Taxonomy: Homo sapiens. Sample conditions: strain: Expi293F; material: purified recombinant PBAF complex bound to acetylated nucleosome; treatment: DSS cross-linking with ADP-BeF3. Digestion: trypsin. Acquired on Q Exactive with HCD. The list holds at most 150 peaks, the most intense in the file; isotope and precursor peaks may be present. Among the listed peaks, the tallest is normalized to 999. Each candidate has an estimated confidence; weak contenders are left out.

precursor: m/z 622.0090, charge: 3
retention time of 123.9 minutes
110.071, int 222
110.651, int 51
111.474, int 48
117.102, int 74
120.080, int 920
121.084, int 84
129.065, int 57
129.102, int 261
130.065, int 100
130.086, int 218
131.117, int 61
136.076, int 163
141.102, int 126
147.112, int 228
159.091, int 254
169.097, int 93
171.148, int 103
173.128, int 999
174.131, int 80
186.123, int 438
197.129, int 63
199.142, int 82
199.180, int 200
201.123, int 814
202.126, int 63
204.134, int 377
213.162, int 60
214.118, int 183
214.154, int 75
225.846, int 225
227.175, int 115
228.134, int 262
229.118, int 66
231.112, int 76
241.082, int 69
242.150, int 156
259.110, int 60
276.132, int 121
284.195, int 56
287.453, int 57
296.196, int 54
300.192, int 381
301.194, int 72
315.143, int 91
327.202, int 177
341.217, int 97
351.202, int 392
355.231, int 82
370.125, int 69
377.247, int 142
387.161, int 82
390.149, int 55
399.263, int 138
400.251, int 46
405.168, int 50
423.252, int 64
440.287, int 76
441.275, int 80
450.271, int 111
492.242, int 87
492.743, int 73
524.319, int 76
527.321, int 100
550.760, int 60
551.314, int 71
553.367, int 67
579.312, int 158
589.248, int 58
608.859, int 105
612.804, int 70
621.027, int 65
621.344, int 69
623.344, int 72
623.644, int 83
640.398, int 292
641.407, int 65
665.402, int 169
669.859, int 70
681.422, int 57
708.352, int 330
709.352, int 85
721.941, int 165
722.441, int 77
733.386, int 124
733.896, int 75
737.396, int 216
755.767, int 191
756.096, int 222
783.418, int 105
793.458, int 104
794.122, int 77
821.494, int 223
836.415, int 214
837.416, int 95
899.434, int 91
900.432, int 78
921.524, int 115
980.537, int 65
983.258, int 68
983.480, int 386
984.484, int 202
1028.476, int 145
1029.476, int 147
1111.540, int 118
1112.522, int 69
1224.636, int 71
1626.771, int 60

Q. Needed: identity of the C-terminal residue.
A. Lysine (K).

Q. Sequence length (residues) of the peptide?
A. A total of 16 residues.

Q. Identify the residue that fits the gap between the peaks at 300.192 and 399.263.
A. Peak-to-peak difference 99.071; matches valine (V), residue mass 99.068.

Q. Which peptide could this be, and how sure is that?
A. SLVVQLLQFQEEVFGK 99%

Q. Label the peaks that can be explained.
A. y1 +K 147.112; y2 +G 204.134; y3 +F 351.202; y4 +V 450.271; y5 +E 579.312; y6 +E 708.352; y7 +Q 836.415; y8 +F 983.480; y8++ 492.242; y9 +Q 1111.540; y10 +L 1224.636; y12++ +QL 733.386; b2 +SL 201.123; b3 +V 300.192; b4 +V 399.263; b5 +Q 527.321; b6 +L 640.398; y1-H2O 129.102; y1-NH3 130.086; y2-H2O 186.123; a2 173.128; internal-VV-CO 171.148; internal-VV 199.142; internal-LL-CO 199.180; internal-QL-CO 214.154; internal-LL 227.175; internal-VQ 228.134; internal-EV 229.118; internal-QL 242.150; internal-QF 276.132; internal-VVQ 327.202; internal-VQL 341.217; internal-QLL 355.231; internal-LVVQ 440.287; imm(F) 120.080; imm(F) isotope 121.084; a2 isotope 174.131; b2 isotope 202.126; b3 isotope 301.194; y8++ isotope 492.743; b6 isotope 641.407; y6 isotope 709.352; y7 isotope 837.416; y8 isotope 984.484

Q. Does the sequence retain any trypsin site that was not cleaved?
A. None were missed.